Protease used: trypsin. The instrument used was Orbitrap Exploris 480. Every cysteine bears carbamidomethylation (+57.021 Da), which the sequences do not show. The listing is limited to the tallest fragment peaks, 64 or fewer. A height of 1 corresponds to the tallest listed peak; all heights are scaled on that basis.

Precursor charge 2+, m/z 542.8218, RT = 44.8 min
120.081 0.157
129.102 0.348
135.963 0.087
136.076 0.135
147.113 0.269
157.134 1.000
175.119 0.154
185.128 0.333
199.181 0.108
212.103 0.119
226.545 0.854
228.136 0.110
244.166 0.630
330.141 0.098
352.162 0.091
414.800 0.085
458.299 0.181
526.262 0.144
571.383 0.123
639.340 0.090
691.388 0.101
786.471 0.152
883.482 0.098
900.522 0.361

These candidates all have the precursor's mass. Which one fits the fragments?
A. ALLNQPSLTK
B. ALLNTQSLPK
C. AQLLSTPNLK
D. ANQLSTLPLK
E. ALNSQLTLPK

Answer: E

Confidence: high, 99%
Peak labels: y1-H2O = 129.102, y1 = 147.113, a2 = 157.134, b2 = 185.128, int(LN) = 228.136, y2 = 244.166, int(NSQ) = 330.141, y4 = 458.299, y5 = 571.383, y7 = 786.471, y8-NH3 = 883.482, y8 = 900.522